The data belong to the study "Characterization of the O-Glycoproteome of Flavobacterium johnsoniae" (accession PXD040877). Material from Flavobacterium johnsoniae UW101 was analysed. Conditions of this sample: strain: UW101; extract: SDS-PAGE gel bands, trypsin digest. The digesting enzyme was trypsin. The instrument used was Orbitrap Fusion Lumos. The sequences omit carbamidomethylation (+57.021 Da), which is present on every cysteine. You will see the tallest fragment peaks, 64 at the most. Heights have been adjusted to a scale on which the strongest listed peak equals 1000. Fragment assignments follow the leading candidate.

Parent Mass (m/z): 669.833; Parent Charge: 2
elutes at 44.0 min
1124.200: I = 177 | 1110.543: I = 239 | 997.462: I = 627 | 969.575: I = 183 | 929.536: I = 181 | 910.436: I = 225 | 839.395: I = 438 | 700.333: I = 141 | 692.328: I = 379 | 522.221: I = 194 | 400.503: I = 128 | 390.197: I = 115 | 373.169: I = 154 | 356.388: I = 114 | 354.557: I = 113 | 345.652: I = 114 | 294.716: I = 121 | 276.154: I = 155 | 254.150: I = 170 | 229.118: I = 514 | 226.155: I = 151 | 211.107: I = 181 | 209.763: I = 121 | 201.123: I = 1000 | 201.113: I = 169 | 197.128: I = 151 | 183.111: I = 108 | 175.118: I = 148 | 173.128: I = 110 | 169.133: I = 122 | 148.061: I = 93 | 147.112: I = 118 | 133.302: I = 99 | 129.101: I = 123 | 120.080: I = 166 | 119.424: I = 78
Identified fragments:
147.112 y_1 +K
276.154 y_2 +E
522.221 y_4 +MN[Deamidated]
692.328 y_6 +GL
839.395 y_7 +F
910.436 y_8 +A
997.462 y_9 +S
1110.543 y_10 +I
229.118 b_2 +EV
129.101 y_1-H2O
373.169 y_3-H2O
211.107 b_2-H2O
201.123 a_2
120.080 imm(F)
Interpretation: EVISAFGLMN[Deamidated]EK
Est. probability: 70%